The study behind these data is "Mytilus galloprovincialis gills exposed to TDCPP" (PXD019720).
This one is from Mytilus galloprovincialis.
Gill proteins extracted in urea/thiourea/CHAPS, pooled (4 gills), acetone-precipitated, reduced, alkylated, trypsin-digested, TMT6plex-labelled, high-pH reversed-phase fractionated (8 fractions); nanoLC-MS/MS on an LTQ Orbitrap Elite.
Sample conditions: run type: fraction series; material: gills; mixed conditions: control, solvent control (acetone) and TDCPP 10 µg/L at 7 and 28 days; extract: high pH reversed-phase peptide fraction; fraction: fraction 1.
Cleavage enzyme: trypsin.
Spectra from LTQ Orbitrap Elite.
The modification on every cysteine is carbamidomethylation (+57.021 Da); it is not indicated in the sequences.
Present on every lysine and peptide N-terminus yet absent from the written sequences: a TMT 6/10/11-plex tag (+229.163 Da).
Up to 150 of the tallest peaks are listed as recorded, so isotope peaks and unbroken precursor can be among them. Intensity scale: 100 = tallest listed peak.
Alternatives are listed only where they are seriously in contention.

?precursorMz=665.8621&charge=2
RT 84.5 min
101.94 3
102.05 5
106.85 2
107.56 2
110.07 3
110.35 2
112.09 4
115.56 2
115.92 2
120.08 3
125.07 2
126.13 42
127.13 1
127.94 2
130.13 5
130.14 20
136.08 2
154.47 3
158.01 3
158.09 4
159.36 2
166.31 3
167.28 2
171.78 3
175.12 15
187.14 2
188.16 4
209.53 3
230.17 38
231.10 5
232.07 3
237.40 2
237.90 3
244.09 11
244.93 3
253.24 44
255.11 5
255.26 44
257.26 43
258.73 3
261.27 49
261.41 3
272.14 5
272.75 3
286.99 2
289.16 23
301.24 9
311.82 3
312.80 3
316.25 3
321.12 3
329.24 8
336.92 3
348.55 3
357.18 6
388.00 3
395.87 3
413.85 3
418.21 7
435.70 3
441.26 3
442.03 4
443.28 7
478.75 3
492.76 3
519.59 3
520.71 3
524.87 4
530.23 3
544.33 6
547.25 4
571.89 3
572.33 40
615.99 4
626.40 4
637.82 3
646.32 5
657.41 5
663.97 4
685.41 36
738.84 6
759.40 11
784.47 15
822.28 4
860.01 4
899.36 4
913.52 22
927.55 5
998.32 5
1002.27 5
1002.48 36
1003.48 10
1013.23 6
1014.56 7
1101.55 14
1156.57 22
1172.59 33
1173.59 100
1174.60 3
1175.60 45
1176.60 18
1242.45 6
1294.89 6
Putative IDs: {"VNEIVEENR": "high, 99%"}
Calculated mass: 1329.7091 Da
Error: +0.4 ppm
Bond coverage: 8 of 8
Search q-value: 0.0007
From protein: Coiled-coil-helix-coiled-coil-helix domain-containing protein 7 (MGAL_10B065794, A0A8B6EIN7)
Residues: 35-43
Precursor neutral mass: 1329.710 Da
Residues the ladder does not order: none
Matched peaks: 102.05 E immonium, 112.09 R-NH3 immonium, 126.13 reporter, 127.13 reporter, 130.13 reporter, 130.14 reporter, 158.09 y1-NH3, 175.12 y1, 230.17 tag ion, 272.14 y2-NH3, 289.16 y2, 301.24 a1, 329.24 b1, 357.18 int NEI, 418.21 y3, 443.28 b2, 544.33 a3, 547.25 y4, 572.33 b3, 646.32 y5, 657.41 a4, 685.41 b4, 759.40 y6, 784.47 b5, 913.52 b6, 1002.48 y8